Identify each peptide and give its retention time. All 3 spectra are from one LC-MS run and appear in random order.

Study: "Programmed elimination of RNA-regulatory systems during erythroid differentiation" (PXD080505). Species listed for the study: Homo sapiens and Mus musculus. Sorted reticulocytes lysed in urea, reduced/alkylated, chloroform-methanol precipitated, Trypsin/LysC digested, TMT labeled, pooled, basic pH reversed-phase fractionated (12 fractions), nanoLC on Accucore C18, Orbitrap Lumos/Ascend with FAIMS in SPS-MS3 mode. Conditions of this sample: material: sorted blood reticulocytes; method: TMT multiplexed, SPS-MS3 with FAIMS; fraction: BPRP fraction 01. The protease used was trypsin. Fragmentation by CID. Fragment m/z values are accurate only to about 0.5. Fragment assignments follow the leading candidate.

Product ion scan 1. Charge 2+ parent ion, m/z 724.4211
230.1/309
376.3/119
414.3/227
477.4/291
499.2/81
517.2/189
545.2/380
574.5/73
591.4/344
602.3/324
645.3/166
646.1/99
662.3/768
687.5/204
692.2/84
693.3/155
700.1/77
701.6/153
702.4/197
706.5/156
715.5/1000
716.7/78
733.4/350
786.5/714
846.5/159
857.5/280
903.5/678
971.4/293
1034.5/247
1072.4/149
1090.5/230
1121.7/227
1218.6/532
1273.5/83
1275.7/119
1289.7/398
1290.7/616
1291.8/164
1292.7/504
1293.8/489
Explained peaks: 662.3 (y4), 786.5 (b6), 903.5 (y7), 545.2 (b3), 733.4 (y5), 591.4 (y3), 602.3 (b4), 971.4 (b8), 477.4 (y2), 857.5 (b7), 1034.5 (y8), 1121.7 (y9), 414.3 (b2), 517.2 (a3), 846.5 (y6), 1072.4 (b9), 376.3 (y1)
Best match: (+229.16)-PSMGLAANTK(+229.16) [99%]
RT (min): 26.6

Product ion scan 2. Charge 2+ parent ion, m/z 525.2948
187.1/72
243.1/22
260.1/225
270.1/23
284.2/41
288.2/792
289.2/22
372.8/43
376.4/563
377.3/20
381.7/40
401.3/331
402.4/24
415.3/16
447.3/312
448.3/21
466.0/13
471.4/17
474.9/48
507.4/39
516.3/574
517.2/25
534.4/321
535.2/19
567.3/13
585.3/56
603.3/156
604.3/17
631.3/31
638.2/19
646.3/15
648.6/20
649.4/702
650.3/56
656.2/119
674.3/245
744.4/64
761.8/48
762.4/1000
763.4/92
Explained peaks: 762.4 (y5), 288.2 (b2), 649.4 (y4), 376.4 (y1), 401.3 (b3), 534.4 (y3), 447.3 (y2), 674.3 (b6), 260.1 (a2), 603.3 (b5), 656.2 (b6-H2O), 763.4 (y5 iso1), 744.4 (y5-H2O), 650.3 (y4 iso1), 585.3 (b5-H2O), 474.9 (y6^2+), 372.8 (y5-H2O^2+), 381.7 (y5^2+), 631.3 (y4-H2O), 402.4 (b3 iso1), 270.1 (b2-H2O), 448.3 (y2 iso1), 377.3 (y1 iso1), 535.2 (y3 iso1), 604.3 (b5 iso1)
Best match: TWLDSAK(+229.16) [99%]
RT (min): 23.9

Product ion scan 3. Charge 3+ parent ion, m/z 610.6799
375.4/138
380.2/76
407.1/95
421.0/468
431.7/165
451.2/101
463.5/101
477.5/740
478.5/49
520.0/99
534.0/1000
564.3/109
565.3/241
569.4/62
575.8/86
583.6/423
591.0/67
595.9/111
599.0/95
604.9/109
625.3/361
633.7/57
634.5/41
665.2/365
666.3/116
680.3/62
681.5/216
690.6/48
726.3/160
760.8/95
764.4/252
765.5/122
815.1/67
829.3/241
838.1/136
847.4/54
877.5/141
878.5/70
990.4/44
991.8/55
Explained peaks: 534.0 (b7^2+), 477.5 (b6^2+), 421.0 (b5^2+), 583.6 (b8^2+), 665.2 (y6), 764.4 (y7), 681.5 (b10-H2O^2+), 726.3 (b11^2+), 877.5 (y8), 838.1 (b13^2+), 765.5 (y7 iso1), 666.3 (y6 iso1), 564.3 (y5), 604.9 (precursor-H2O^3+), 451.2 (y4), 575.8 (y10^2+), 380.2 (y3), 878.5 (y8 iso1), 680.3 (b4), 633.7 (b9^2+), 690.6 (b10^2+)
Best match: (+229.16)-LLSHC(+57.02)LLVTLASHH [99%]
RT (min): 66.7